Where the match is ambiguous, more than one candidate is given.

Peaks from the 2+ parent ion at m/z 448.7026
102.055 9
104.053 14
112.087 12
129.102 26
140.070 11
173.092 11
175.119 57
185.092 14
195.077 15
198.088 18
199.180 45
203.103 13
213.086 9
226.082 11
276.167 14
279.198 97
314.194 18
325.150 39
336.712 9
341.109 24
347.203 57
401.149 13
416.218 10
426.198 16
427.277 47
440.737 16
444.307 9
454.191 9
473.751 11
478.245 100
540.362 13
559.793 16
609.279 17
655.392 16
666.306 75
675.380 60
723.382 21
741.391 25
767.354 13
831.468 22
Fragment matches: 175.12 [y1]; 276.17 [y2]; 347.20 [y3]; 478.25 [y4]; 609.28 [y5]; 666.31 [y6]; 767.35 [y7]; 213.09 [b2-H2O]; 401.15 [b4-H2O]; 102.06 [a1]; 203.10 [a2]; 173.09 [int AT]; 104.05 [imm M]; 112.09 [imm R-NH3]
Top hit: ETGMMATR (secure)
Modifications: none
Molecular formula: C34H61N11O13S2
Calculated mass: 895.3892 Da
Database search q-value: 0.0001
From protein: Thioredoxin reductase (Amuc_1269, B2URK9)
Protein positions: 263-270
Order not fixed by the main ion series: none

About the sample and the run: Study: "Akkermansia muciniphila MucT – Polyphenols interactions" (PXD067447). Organism: Akkermansia muciniphila ATCC BAA-835. Sample details: strain: MucT (ATCC BAA-835); material: cells; medium: basal medium; treatment: vehicle control; time: 21 h. The peptides result from digestion with trypsin. Which instrument and fragmentation? Orbitrap Exploris 480 and HCD.